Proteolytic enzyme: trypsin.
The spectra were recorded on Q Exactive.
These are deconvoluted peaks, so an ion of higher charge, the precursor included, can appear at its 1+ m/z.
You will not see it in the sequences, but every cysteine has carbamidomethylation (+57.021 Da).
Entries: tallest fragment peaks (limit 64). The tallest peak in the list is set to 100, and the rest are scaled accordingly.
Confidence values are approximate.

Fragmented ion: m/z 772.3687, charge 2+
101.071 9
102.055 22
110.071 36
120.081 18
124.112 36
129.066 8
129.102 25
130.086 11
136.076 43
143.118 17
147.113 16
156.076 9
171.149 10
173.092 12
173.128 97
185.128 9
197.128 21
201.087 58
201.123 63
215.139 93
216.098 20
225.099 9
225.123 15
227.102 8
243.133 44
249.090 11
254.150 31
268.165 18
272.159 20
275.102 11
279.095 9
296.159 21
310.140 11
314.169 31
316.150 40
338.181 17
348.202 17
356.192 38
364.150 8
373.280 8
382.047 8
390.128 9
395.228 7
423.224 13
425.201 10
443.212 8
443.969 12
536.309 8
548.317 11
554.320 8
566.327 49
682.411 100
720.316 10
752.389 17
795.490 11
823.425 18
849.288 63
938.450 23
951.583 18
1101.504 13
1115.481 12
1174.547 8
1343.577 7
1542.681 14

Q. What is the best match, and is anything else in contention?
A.
1. ELAEYDAGEPLHSL - very strong, 99%

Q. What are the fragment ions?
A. {"a1": 102.055, "immonium H": 110.071, "immonium Y": 136.076, "y2-H2O": 201.123, "a2": 215.139, "b2-H2O": 225.123, "b2": 243.133, "b3-H2O": 296.159, "b3": 314.169, "y3-H2O": 338.181, "int(PLH)": 348.202, "y3": 356.192, "int(AEY)": 364.150, "b4-H2O": 425.201, "b4": 443.212, "y5-H2O": 548.317, "y5": 566.327, "y7": 752.389, "y8": 823.425, "y9": 938.450, "y10": 1101.504}

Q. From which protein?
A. diphthine methyl ester synthase (DASC09_058150, A0AAV5QVC9, Saccharomycopsis crataegensis), residues 236 to 249.

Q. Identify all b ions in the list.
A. b2, b3 and b4.

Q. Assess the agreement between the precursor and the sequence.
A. A theoretical m/z of 772.3674 puts the error at +1.7 ppm.

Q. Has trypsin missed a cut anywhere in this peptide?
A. No site was missed.